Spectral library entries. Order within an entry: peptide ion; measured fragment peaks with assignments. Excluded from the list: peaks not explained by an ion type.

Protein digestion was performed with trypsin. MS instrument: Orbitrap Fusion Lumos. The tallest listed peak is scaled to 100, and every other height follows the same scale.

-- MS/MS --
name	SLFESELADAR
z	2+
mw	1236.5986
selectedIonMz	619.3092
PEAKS
• 120.081 — 73 = imm(F)
• 173.129 — 89 = a2
• 175.120 — 18 = y1
• 183.114 — 3 = b2-H2O
• 201.124 — 52 = b2
• 217.083 — 6 = internal ES
• 233.165 — 5 = internal LF-CO
• 246.157 — 63 = y2
• 249.125 — 26 = internal FE-CO
• 261.161 — 8 = internal LF
• 277.120 — 26 = internal FE
• 346.139 — 3 = internal FES-H2O
• 348.193 — 11 = b3
• 361.188 — 10 = y3
• 364.152 — 7 = internal FES
• 432.221 — 17 = y4
• 545.306 — 29 = y5
• 674.348 — 21 = y6
• 743.370 — 3 = y7-H2O
• 761.381 — 100 = y7
• 872.414 — 17 = y8-H2O
• 890.424 — 75 = y8
• 1020.476 — 3 = y9-NH3
• 1037.492 — 88 = y9
Match confidence: near certain